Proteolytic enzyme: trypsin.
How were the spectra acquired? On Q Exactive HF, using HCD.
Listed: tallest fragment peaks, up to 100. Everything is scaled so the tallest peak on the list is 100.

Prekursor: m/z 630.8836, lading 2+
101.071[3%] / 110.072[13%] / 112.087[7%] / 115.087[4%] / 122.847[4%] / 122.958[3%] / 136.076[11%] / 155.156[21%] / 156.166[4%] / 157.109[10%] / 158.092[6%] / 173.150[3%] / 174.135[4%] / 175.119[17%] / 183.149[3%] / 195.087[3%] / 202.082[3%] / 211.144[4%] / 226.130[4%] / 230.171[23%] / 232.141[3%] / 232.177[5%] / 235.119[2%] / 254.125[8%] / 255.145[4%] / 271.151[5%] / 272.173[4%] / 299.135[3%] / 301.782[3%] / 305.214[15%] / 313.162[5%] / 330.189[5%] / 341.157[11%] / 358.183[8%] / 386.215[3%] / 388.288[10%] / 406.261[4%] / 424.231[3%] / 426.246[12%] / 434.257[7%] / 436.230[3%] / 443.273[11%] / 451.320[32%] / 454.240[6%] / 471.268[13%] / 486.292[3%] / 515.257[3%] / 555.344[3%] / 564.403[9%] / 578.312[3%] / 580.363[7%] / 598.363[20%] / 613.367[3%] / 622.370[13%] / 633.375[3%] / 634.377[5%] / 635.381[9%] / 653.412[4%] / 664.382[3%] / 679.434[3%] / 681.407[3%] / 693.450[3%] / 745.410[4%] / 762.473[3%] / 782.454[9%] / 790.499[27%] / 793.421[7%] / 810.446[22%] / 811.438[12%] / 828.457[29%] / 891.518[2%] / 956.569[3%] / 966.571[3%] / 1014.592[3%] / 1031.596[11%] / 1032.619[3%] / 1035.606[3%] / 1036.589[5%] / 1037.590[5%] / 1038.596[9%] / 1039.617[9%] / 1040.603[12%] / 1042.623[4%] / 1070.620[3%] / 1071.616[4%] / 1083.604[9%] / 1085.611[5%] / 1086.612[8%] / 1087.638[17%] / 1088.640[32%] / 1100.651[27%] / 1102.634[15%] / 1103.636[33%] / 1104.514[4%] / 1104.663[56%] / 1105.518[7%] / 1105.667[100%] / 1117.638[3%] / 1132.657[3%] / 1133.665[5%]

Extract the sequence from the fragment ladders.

Neutral mass 1259.753 Da (precursor m/z 630.8836, 2+).

y series | from C-terminus | start H2O + H+ (19.018):
y1 451.320: +432.302 = K(+304.21)
y2 580.363: +129.043 = E
y3 693.450: +113.087 = L/I
y4 790.499: +97.049 = P
y(n) 1104.663: +314.164 = a gap, left open
Subtract the last y ion from the whole peptide (MH+): 156.10 = R

Take a proton (1.007) as the start and read the b series from the N-terminus:
b2 271.151: +270.144 = maybe N + R; order not shown
b3 358.183: +87.032 = S
b4 471.268: +113.085 = L/I
b6 681.407: +210.139 = maybe L/I + P; order not shown
b7 810.446: +129.039 = E
Step from the last b ion to MH+ less water: 432.30 = K(+304.21)

b 271.151 plus y 1104.663 differs from the neutral mass plus two protons by 114.05 = N

matched_peptide = RNSIPLEK(tmtpro); calculated_mass = 1259.752 Da. The masses do not tell L from I, so that choice is not read from the ladders.

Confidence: 99%
Peaks accounted for: 1104.663 (y7), 451.320 (y1), 790.499 (y4), 810.446 (b7), 1087.638 (y7-17), 305.214 (cleaved tag), 471.268 (b4), 622.370 (precursor-17^2), 443.273 (a4), 341.157 (b3-17), 782.454 (a7), 358.183 (b3), 254.125 (b2-17), 112.087 (R-17 immonium), 793.421 (b7-17), 580.363 (y2), 454.240 (b4-17), 330.189 (a3), 271.151 (b2), 653.412 (a6), 664.382 (b6-17), 681.407 (b6), 693.450 (y3)